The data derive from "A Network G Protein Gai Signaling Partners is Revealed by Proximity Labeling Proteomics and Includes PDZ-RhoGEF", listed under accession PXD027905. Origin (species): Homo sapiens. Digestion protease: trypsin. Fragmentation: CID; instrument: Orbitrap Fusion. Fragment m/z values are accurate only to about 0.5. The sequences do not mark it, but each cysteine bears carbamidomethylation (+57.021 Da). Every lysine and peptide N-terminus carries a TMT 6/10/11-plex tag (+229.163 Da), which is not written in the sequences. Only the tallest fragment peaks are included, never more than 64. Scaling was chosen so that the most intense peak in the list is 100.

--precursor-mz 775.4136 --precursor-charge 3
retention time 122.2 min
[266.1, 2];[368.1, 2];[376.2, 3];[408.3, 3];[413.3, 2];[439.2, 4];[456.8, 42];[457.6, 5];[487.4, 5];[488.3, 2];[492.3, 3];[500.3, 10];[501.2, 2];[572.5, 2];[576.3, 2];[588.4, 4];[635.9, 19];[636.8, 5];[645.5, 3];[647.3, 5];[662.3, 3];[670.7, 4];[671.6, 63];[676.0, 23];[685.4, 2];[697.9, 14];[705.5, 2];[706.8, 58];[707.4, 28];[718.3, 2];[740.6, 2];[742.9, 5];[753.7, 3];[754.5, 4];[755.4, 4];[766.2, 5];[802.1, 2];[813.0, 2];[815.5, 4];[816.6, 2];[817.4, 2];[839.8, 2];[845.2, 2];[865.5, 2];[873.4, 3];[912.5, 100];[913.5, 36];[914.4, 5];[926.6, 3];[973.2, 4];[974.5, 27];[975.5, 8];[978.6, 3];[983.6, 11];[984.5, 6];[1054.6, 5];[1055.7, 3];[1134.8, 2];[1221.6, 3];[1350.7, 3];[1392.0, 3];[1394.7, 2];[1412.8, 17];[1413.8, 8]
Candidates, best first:
1. SVATGPMTPQAAAPPAFPEVR	99%
Monoisotopic mass: 2323.2197 Da; Backbone bonds with an ion: 11 of 20; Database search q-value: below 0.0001; Protein: G protein-regulated inducer of neurite outgrowth 1 (GPRIN1, Q7Z2K8); Organism: Homo sapiens
Fragment assignments:
y7^2+: 408.3
y8^2+: 456.8
b3: 487.4
b3 isotope: 488.3
y9^2+: 492.3
y4: 500.3
y4 isotope: 501.2
b4: 588.4
b11^2+: 635.9
b5: 645.5
y5: 647.3
b12^2+: 671.6
y13^2+: 676.0
b13-18^2+: 697.9
b13^2+: 706.8
b14^2+: 755.4
y7: 815.5
y7 isotope: 816.6
b7: 873.4
y8: 912.5
y8 isotope: 913.5
b8: 974.5
b8 isotope: 975.5
y9: 983.6
y9 isotope: 984.5
y10: 1054.6
y10 isotope: 1055.7
y13: 1350.7
b13-18: 1394.7
b13: 1412.8
b13 isotope: 1413.8